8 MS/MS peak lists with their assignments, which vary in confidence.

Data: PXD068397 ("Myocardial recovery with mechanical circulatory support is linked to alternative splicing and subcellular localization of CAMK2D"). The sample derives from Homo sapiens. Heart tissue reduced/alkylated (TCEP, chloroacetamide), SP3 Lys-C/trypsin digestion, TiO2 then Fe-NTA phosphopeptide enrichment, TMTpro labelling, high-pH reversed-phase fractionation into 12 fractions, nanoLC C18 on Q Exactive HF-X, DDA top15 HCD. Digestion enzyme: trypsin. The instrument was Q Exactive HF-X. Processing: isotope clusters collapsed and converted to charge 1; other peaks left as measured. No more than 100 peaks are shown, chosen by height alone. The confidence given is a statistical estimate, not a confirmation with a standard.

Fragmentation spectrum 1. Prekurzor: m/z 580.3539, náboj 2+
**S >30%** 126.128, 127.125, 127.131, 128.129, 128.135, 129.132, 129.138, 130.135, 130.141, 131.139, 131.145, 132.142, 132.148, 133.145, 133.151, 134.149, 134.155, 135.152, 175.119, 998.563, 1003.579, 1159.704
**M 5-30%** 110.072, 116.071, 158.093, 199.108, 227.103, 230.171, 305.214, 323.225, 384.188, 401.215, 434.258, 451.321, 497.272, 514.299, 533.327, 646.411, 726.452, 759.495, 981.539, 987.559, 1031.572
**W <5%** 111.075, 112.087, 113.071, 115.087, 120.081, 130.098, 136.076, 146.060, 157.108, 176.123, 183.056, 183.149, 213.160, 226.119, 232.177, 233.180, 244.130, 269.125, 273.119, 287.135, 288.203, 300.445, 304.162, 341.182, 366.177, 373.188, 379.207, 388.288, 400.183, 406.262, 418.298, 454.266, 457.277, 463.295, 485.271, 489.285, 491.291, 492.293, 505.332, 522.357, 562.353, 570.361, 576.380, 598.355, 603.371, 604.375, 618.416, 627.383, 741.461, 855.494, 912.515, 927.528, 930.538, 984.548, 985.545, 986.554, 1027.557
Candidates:
1. [+304.2071]-EVILPER	45%
2. [+304.2071]-EVIIPER	45%
Peak labels, assuming the first:
  175.119 y1
  304.162 y2
  401.215 y3
  514.299 y4
  627.383 y5
  726.452 y6
  434.258 b1
  533.327 b2
  646.411 b3
  759.495 b4
  157.108 y1-H2O
  158.093 y1-NH3
  287.135 y2-NH3
  384.188 y3-NH3
  497.272 y4-NH3
  406.262 a1
  505.332 a2
  618.416 a3
  1159.704 precursor
  112.087 imm R-NH3
  305.214 cleaved tag
  126.128 reporter
  127.125 reporter
  127.131 reporter
  128.129 reporter
  128.135 reporter
  129.132 reporter
  129.138 reporter
  130.135 reporter
  130.141 reporter
  131.139 reporter
  131.145 reporter
  132.142 reporter
  132.148 reporter
  133.145 reporter
  133.151 reporter
  134.149 reporter
  134.155 reporter
  135.152 reporter
  176.123 y1 iso1

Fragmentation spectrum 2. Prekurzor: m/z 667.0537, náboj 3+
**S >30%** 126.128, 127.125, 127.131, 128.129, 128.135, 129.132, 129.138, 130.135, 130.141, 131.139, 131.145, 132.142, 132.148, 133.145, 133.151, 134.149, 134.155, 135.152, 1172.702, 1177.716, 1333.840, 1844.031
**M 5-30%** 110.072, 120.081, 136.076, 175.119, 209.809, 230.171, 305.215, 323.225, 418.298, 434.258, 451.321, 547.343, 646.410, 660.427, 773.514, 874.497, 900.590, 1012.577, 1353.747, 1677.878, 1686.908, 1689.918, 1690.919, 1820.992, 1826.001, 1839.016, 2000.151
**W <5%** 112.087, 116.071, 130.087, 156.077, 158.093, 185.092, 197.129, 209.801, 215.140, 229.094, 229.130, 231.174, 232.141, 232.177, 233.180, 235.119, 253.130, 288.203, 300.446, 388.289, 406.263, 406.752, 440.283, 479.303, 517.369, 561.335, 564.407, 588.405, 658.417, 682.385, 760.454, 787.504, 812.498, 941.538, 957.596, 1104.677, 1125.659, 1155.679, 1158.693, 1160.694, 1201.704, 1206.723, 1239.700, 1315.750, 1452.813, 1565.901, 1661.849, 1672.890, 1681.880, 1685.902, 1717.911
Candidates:
1. [+304.2071]-LEVK[+304.2071]VGGDSM[+15.9949]LAR	30%
2. something unlisted	70%
Peak labels:
  175.119 y1
  1353.747 y10
  1452.813 y11
  418.298 b1
  547.343 b2
  646.410 b3
  158.093 y1-NH3
  229.130 y2-NH3
  112.087 imm R-NH3
  305.215 cleaved tag
  126.128 reporter
  127.125 reporter
  127.131 reporter
  128.129 reporter
  128.135 reporter
  129.132 reporter
  129.138 reporter
  130.135 reporter
  130.141 reporter
  131.139 reporter
  131.145 reporter
  132.142 reporter
  132.148 reporter
  133.145 reporter
  133.151 reporter
  134.149 reporter
  134.155 reporter
  135.152 reporter

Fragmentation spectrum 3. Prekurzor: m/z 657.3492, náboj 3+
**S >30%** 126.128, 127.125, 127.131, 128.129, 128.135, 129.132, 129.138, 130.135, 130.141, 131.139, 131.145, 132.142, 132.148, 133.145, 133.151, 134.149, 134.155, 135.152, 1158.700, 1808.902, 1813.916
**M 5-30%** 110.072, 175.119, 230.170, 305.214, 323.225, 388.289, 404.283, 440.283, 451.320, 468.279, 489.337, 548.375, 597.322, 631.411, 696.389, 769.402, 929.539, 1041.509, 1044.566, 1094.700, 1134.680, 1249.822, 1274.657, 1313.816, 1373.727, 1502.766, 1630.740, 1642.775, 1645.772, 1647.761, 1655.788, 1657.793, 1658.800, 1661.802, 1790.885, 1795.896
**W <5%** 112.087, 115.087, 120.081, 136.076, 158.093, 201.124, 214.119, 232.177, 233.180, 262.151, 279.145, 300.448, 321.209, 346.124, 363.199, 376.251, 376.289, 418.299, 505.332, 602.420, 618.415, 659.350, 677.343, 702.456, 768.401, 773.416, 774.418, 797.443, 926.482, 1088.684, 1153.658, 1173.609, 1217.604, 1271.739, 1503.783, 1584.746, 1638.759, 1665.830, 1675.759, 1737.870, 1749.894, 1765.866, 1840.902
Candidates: no peptide assigned

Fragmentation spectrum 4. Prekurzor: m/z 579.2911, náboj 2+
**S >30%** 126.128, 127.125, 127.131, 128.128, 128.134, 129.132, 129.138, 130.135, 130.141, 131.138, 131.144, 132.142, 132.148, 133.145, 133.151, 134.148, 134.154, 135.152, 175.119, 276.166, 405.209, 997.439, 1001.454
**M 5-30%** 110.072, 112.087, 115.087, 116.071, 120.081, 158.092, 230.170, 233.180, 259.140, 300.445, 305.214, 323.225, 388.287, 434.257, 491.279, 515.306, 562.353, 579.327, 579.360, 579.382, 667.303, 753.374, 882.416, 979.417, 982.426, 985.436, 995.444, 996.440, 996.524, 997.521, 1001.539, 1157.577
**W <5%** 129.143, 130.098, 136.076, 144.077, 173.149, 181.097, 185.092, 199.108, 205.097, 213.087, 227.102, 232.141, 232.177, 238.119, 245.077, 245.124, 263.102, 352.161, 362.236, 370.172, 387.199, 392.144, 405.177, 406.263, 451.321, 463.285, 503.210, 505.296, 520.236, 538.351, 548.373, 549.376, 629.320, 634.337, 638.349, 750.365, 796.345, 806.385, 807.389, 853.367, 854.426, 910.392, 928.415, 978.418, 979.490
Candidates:
1. [+304.2071]-GEFDETR	95%
PTMs: a TMTpro tag on the N-terminus; Calculated monoisotopic mass: 1156.5685 Da; Precursor error: -0.7 ppm; Cleavages seen: 6 of 6; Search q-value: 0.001
Peak labels:
  175.119 y1
  276.166 y2
  405.209 y3
  520.236 y4
  667.303 y5
  796.345 y6
  362.236 b1
  491.279 b2
  638.349 b3
  753.374 b4
  882.416 b5
  158.092 y1-NH3
  259.140 y2-NH3
  387.199 y3-H2O
  503.210 y4-NH3
  463.285 a2
  854.426 a5
  1157.577 precursor
  392.144 EFD internal
  112.087 imm R-NH3
  120.081 imm F
  305.214 cleaved tag
  126.128 reporter
  127.125 reporter
  127.131 reporter
  128.128 reporter
  128.134 reporter
  129.132 reporter
  129.138 reporter
  129.143 reporter
  130.135 reporter
  130.141 reporter
  131.138 reporter
  131.144 reporter
  132.142 reporter
  132.148 reporter
  133.145 reporter
  133.151 reporter
  134.148 reporter
  134.154 reporter
  135.152 reporter

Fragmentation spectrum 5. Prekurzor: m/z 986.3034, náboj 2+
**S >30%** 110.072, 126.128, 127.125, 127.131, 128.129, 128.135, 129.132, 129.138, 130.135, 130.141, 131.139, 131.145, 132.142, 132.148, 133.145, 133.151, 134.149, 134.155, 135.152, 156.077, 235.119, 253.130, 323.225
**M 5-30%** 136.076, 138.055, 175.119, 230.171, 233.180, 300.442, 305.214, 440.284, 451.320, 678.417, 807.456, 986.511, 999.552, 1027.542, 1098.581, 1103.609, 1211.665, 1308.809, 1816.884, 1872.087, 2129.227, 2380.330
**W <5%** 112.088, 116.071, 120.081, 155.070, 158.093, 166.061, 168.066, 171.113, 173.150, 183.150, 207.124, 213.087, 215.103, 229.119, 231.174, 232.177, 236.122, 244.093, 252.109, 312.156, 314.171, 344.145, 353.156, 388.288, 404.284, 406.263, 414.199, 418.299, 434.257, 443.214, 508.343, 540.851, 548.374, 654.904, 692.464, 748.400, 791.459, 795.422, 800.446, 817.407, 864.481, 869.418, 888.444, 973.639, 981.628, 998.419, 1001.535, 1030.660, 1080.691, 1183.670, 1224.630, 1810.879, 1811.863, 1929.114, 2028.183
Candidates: unknown

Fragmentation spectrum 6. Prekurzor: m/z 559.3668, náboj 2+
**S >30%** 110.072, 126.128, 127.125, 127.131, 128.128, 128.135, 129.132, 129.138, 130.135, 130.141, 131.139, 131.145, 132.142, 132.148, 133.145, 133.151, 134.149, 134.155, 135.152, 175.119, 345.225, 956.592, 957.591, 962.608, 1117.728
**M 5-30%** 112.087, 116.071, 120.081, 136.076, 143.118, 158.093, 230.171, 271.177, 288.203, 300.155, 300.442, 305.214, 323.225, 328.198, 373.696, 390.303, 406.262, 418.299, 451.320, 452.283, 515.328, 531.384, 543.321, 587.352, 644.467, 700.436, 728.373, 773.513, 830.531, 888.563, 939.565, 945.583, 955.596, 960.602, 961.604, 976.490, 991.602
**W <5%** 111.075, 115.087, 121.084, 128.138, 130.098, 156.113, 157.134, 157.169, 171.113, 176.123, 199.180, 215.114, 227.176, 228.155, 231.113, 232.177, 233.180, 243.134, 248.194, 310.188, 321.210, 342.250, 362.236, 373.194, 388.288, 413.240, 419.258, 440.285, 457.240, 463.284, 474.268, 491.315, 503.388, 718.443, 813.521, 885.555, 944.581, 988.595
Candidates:
1. [+304.2071]-LIIEGIR	75%
2. [+304.2071]-LLIEGLR	10%
3. something unlisted	15%
Peak labels, assuming the first:
  175.119 y1
  288.203 y2
  345.225 y3
  474.268 y4
  587.352 y5
  700.436 y6
  418.299 b1
  531.384 b2
  644.467 b3
  773.513 b4
  830.531 b5
  158.093 y1-NH3
  271.177 y2-NH3
  328.198 y3-NH3
  457.240 y4-NH3
  390.303 a1
  503.388 a2
  1117.728 precursor
  300.155 IEG internal
  413.240 IIEG internal
  112.087 imm R-NH3
  305.214 cleaved tag
  126.128 reporter
  127.125 reporter
  127.131 reporter
  128.128 reporter
  128.135 reporter
  128.138 reporter
  129.132 reporter
  129.138 reporter
  130.135 reporter
  130.141 reporter
  131.139 reporter
  131.145 reporter
  132.142 reporter
  132.148 reporter
  133.145 reporter
  133.151 reporter
  134.149 reporter
  134.155 reporter
  135.152 reporter
  176.123 y1 iso1

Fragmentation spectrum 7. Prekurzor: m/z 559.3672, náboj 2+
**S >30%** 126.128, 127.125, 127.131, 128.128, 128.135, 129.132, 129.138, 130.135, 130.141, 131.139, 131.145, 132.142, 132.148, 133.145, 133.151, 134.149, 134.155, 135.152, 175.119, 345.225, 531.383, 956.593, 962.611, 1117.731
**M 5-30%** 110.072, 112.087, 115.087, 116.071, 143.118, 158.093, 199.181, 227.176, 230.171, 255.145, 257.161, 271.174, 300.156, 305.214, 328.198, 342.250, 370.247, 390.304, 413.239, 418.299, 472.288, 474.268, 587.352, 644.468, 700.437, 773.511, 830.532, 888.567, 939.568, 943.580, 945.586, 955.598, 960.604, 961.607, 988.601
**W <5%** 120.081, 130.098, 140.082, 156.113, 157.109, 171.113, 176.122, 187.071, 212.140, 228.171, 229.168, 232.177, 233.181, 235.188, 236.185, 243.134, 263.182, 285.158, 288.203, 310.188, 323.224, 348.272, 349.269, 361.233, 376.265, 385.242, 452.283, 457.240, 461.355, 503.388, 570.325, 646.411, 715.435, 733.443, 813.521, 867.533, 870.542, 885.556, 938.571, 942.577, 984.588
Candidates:
1. [+304.2071]-LIIEGIR	80%
2. [+304.2071]-LLIEGLR	10%
3. something unlisted	10%
Peak labels, assuming the first:
  175.119 y1
  288.203 y2
  345.225 y3
  474.268 y4
  587.352 y5
  700.437 y6
  418.299 b1
  531.383 b2
  644.468 b3
  773.511 b4
  830.532 b5
  157.109 y1-H2O
  158.093 y1-NH3
  271.174 y2-NH3
  328.198 y3-NH3
  457.240 y4-NH3
  570.325 y5-NH3
  390.304 a1
  503.388 a2
  1117.731 precursor
  300.156 IEG internal
  413.239 IIEG internal
  112.087 imm R-NH3
  305.214 cleaved tag
  126.128 reporter
  127.125 reporter
  127.131 reporter
  128.128 reporter
  128.135 reporter
  129.132 reporter
  129.138 reporter
  130.135 reporter
  130.141 reporter
  131.139 reporter
  131.145 reporter
  132.142 reporter
  132.148 reporter
  133.145 reporter
  133.151 reporter
  134.149 reporter
  134.155 reporter
  135.152 reporter
  176.122 y1 iso1

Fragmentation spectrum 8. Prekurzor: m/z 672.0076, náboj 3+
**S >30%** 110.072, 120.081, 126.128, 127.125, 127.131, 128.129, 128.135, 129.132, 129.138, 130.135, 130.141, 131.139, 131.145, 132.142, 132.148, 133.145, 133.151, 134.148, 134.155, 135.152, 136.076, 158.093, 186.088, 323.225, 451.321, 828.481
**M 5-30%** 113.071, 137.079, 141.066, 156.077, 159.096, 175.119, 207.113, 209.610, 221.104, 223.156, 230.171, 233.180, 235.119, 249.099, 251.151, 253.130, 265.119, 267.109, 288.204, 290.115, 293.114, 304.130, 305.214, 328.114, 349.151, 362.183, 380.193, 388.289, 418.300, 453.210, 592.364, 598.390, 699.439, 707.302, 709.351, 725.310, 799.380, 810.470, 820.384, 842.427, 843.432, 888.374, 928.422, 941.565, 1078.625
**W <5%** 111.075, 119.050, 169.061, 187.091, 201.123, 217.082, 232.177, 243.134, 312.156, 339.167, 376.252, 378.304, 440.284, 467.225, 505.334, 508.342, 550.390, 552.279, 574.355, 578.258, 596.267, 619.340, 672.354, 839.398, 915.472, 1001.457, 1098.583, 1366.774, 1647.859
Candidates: not identified